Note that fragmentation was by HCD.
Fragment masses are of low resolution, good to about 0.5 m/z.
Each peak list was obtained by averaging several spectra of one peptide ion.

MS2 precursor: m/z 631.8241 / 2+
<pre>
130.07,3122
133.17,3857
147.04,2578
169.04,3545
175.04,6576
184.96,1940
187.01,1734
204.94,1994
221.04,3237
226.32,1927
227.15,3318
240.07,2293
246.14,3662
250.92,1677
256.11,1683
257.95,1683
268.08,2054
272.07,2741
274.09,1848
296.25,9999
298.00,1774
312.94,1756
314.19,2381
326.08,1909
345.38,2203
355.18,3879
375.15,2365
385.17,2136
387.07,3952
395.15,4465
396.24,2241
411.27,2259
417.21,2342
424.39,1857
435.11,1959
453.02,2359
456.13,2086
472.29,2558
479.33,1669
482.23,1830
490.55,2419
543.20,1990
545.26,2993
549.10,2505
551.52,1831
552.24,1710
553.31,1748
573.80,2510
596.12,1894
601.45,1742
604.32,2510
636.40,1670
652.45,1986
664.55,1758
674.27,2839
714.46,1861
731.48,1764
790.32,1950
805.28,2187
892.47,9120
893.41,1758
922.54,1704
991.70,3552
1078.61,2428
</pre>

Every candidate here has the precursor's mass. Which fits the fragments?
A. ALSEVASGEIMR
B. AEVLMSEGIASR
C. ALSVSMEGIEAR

C, that is, ALSVSMEGIEAR.

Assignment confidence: 99%
Fragment assignments:
  175.04 y1
  246.14 y2
  375.15 y3
  545.26 y5
  674.27 y6
  805.28 y7
  892.47 y8
  1078.61 y10
  184.96 b2
  272.07 b3
  893.41 y8 M+1